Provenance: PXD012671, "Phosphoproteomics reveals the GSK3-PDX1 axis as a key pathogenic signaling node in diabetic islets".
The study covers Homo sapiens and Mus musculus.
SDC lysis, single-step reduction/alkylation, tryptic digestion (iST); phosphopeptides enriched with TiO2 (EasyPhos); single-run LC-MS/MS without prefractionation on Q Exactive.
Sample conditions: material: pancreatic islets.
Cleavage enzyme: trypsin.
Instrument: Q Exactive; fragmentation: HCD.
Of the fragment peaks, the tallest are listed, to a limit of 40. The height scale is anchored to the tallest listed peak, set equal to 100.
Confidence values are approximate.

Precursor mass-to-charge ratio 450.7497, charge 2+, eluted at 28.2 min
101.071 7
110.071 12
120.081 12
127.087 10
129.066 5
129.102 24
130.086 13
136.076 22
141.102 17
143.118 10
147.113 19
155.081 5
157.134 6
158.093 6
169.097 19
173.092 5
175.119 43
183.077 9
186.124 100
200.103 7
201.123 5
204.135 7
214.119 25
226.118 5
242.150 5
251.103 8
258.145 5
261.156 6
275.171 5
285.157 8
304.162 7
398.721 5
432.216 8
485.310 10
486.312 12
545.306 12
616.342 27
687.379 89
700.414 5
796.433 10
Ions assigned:
101.07: imm Q
158.09: y1-NH3
175.12: y1
186.12: a2
214.12: b2
242.15: int. LQ
285.16: b3
304.16: y2
432.22: y3
545.31: y4
616.34: y5
687.38: y6
Rank 1: NVAALQER, confident, 99%
PTMs: none; Calculated monoisotopic mass: 899.4825 Da; Precursor mass error: +2.6 ppm; Backbone bonds with an ion: 6 of 7; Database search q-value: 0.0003; Measured neutral mass: 899.485 Da; Order taken from the database: N1-V2